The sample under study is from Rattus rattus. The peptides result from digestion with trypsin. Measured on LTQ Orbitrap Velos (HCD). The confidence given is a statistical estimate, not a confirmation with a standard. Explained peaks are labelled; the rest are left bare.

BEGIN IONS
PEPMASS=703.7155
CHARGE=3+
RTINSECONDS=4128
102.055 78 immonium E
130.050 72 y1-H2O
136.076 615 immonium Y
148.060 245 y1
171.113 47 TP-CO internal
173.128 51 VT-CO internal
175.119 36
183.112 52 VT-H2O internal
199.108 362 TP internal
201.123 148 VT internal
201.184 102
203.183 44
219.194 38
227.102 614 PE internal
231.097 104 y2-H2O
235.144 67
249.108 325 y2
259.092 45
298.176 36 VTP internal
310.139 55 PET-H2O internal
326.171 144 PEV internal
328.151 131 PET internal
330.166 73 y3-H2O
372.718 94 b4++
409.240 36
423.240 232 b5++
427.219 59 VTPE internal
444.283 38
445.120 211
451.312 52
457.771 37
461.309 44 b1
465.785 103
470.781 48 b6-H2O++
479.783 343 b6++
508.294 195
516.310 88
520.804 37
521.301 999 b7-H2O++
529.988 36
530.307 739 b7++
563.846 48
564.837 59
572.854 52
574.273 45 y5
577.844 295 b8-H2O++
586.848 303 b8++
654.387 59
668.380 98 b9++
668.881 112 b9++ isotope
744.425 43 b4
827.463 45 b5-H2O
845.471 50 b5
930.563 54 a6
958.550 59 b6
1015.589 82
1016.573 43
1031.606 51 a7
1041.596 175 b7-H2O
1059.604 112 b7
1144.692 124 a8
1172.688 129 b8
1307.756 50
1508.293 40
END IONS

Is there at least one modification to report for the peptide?
Yes, namely an iTRAQ 8-plex tag on the N-terminus.

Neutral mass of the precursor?
A neutral mass of 2108.125 Da follows from (m/z − 1.00728) × 3.

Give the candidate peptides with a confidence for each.
(itraq8)-RGPETLTLYVTPEVTE
Estimated probability: 99%
Alternatives: -

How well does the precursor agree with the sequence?
Compared with the calculated m/z (703.7175), the error amounts to -2.9 ppm.